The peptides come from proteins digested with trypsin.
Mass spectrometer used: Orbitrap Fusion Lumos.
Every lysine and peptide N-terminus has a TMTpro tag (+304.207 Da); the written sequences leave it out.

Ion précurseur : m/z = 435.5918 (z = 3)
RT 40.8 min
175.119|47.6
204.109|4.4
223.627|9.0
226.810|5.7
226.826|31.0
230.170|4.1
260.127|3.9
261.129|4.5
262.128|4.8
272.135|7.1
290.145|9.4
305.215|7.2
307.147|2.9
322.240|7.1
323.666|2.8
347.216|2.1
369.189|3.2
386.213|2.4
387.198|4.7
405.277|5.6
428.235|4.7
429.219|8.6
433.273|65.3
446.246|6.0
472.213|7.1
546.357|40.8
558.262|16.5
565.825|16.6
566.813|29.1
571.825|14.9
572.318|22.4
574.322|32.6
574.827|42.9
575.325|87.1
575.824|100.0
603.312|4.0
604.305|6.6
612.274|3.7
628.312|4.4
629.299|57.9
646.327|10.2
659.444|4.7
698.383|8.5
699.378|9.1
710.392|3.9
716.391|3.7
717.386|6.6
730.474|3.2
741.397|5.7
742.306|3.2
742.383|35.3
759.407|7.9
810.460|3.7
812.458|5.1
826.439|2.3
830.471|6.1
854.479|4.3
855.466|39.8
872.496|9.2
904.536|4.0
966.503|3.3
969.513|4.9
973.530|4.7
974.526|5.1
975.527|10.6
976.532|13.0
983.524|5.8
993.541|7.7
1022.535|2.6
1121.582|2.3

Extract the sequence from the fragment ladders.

The precursor's neutral mass is 1303.754 Da, given m/z 435.5918 and charge 3+.

We read the y series from the C-terminus, starting from water plus a proton (19.018):
y1 175.119: +156.101 = R
y2 290.145: +115.026 = D
y3 446.246: +156.101 = R
y5 646.327: +200.081 = a gap that could be A + E, or C + P
y6 759.407: +113.080 = L/I
y7 872.496: +113.089 = L/I
Spacing between the final y ion and MH+: 432.26 = Q with the terminal +304.21

b series, reading in from the N-terminus, initial value a proton (1.007):
b1 433.273: +432.266 = Q with the terminal +304.21
b2 546.357: +113.084 = L/I
b3 659.444: +113.087 = L/I
b4 730.474: +71.030 = A

b 730.474 plus y 446.246 differs from the neutral mass plus two protons by 129.05 = E

The peptide in the match is QLLAERDR, at 1303.753 Da by calculation. The mass differences alone cannot distinguish L from I.

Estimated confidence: very high, 99%
Assigned peaks: 175.12 [y1] | 223.63 [y3++] | 272.14 [y2-H2O] | 290.15 [y2] | 305.22 [whole tag] | 323.67 [y5++] | 405.28 [a1] | 428.24 [y3-H2O] | 429.22 [y3-NH3] | 433.27 [b1] | 446.25 [y3] | 472.21 [AERD internal] | 546.36 [b2] | 558.26 [y4-NH3] | 565.83 [b7++] | 628.31 [y5-H2O] | 629.30 [y5-NH3] | 646.33 [y5] | 659.44 [b3] | 730.47 [b4] | 741.40 [y6-H2O] | 742.38 [y6-NH3] | 759.41 [y6] | 854.48 [y7-H2O] | 855.47 [y7-NH3] | 872.50 [y7]